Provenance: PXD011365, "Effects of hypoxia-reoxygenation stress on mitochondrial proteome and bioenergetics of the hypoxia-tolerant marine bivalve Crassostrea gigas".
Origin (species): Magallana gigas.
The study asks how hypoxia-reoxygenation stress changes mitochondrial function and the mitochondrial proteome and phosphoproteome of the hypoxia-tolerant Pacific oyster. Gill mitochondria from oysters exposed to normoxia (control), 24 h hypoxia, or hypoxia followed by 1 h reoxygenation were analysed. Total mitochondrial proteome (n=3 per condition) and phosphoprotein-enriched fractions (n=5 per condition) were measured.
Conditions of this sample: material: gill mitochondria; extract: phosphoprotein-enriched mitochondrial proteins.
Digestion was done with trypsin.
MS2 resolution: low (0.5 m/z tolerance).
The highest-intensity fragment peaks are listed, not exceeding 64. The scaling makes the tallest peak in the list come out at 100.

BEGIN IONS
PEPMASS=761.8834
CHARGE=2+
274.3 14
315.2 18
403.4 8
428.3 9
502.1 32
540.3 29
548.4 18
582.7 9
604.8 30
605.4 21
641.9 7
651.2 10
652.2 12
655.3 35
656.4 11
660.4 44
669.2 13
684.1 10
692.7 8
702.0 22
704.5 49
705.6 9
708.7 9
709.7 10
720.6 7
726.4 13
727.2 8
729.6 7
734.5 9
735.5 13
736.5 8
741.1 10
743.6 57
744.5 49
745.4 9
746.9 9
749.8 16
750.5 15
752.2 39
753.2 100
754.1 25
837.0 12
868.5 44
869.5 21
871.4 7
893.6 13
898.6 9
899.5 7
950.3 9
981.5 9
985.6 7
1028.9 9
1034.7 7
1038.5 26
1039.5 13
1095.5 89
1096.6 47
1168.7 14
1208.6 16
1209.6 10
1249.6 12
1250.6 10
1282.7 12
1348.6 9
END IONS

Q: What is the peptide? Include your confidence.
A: DAQIGGLNVDHEVR
Reliability: very strong, 99%

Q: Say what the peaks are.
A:
274.3: y2+
315.2: b3+
403.4: y3+
428.3: b4+
540.3: y4+
548.4: y10++
604.8: y11++
655.3: y5+ or b7+
704.5: y13++
753.2: prec-H2O++
868.5: y7+ or b9+
981.5: y8+
1038.5: y9+
1039.5: y9+ M+1
1095.5: y10+
1096.6: y10+ M+1
1208.6: y11+
1209.6: y11+ M+1
1249.6: b12+
1250.6: b12+ M+1
1348.6: b13+

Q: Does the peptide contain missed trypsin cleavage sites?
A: No, none.

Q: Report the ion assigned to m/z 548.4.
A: What appears at m/z 548.4 is y10++, namely the last 10 residues (GGLNVDHEVR), charge 2+.